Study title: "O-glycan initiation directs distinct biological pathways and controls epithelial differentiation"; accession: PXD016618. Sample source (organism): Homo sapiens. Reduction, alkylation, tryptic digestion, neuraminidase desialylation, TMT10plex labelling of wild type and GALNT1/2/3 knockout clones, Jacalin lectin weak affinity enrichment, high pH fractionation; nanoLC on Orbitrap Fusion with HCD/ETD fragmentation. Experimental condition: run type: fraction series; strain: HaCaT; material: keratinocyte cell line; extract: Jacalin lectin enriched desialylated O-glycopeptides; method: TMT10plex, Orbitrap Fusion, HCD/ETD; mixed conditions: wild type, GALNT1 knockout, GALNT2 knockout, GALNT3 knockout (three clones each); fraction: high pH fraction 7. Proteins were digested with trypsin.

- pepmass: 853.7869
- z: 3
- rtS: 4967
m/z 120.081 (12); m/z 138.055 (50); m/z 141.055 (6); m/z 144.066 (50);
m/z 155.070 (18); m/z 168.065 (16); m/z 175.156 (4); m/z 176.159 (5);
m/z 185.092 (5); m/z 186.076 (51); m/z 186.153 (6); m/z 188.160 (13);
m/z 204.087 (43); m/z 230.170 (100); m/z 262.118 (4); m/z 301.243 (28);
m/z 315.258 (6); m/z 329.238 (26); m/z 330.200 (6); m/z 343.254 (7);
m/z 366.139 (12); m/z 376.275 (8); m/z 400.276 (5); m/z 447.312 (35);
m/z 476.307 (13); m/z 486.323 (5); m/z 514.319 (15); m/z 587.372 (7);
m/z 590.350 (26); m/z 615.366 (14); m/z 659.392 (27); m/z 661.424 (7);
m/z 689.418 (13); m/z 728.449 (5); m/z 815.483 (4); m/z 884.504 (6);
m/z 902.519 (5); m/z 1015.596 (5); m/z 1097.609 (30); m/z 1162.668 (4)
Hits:
  [+229.1629]-LGNTISSLFGGGTTPDAK[+229.1629] with O-linked sugar of composition HexNAc1Hex1 (+365.132 Da); the site is not settled [90%]
Measured neutral mass: 2558.339 Da
Interpreted peaks: y1 at 376.275, y2 at 447.312, y4 at 659.392, y4^2 at 330.200, b1 at 343.254, b2 at 400.276, b3 at 514.319, b4 at 615.366, b5 at 728.449, b6 at 815.483, b7 at 902.519, b8 at 1015.596, b9 at 1162.668, b7-H2O at 884.504, a1 at 315.258, a3 at 486.323, a4 at 587.372, ox HexNAc fragment at 138.055, ox HexNAc fragment at 144.066, ox HexNAc-2H2O at 168.065, ox HexNAc-H2O at 186.076, ox HexNAc at 204.087, ox HexHexNAc at 366.139, Y0^2 at 1097.609, internal FGG at 262.118, Imm-F at 120.081, cleaved tag at 230.170